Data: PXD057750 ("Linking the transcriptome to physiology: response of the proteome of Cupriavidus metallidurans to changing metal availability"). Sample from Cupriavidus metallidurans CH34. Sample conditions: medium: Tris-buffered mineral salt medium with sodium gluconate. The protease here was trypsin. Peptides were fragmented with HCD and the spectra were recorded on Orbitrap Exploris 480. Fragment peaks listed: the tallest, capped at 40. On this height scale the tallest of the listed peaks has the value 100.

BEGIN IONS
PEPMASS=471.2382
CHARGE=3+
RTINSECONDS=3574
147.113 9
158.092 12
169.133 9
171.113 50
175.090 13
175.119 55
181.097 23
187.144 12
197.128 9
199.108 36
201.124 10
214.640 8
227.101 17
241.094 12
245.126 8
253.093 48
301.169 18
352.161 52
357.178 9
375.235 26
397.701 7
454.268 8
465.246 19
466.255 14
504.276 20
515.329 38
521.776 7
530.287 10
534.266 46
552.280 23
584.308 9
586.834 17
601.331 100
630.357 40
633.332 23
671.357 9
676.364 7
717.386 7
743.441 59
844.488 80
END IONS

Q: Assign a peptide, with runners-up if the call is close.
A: DHVLSVC(cam)PELSR (prob. 99%)

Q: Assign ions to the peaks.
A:
y1 +R: 175.12
y3 +LS: 375.24
y4 +E: 504.28
y5 +P: 601.33
y5(2+): 301.17
b2 +DH: 253.09
b3 +V: 352.16
b4 +L: 465.25
b5 +S: 552.28
y1-NH3: 158.09
y2-NH3: 245.13
y5-NH3: 584.31
y9-H2O(2+): 521.78
b5-H2O: 534.27
b6-H2O: 633.33
internal PE-CO: 199.11
internal LS: 201.12
internal PE: 227.10

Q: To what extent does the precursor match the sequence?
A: A theoretical m/z of 471.2381 puts the error at +0.2 ppm.

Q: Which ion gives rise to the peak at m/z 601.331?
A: The ion y5 gives the peak at m/z 601.331; it corresponds to the last 5 residues (PELSR), charge 1+.